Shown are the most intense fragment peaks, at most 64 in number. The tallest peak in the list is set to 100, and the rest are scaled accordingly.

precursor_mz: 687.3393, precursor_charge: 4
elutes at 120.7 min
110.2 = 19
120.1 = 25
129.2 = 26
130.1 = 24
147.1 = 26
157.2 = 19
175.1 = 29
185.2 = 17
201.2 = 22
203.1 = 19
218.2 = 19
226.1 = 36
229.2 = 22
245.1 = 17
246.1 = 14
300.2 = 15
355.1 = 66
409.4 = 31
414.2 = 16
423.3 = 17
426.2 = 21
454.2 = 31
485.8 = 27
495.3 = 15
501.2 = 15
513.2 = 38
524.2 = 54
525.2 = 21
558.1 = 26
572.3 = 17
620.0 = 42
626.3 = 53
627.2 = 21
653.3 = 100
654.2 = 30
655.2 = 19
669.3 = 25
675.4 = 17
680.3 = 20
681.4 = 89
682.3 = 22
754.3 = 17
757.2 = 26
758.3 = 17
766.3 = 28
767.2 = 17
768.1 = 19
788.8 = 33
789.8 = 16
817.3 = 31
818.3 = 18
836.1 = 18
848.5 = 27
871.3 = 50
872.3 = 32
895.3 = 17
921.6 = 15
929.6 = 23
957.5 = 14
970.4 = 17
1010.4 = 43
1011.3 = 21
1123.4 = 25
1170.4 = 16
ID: [Acetyl]-AHYVLMNVEAPQEVIDELETTFR [high, 85%]
Theoretical neutral mass: 2745.3320 Da | Mass error: -1.4 ppm | Backbone bonds with an ion: 15 of 22
Peak annotations: 120.1 is imm(F) | 175.1 is y(1) | 414.2 is b(3) | 423.3 is y(3) | 485.8 is b(8)^2 | 513.2 is b(4) | 524.2 is y(4) | 525.2 is y(4)+i | 626.3 is b(5) | 627.2 is b(5)+i | 653.3 is y(5) | 654.2 is y(5)+i | 757.2 is b(6) | 766.3 is y(6) | 767.2 is y(6)+i | 788.8 is y(13)^2 | 871.3 is b(7) | 872.3 is b(7)+i | 895.3 is y(7) | 970.4 is b(8) | 1010.4 is y(8) | 1011.3 is y(8)+i | 1123.4 is y(9) | 1170.4 is b(10)

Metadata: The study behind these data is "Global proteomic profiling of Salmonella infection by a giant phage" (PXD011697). The sample was sourced from Salmonella phage SPN3US. The sample: material: cells; medium: M9CA medium with glucose. For digestion, trypsin was used. Mass spectrometer used: Orbitrap Fusion Lumos. Expect fragment mass errors of up to 0.5 m/z.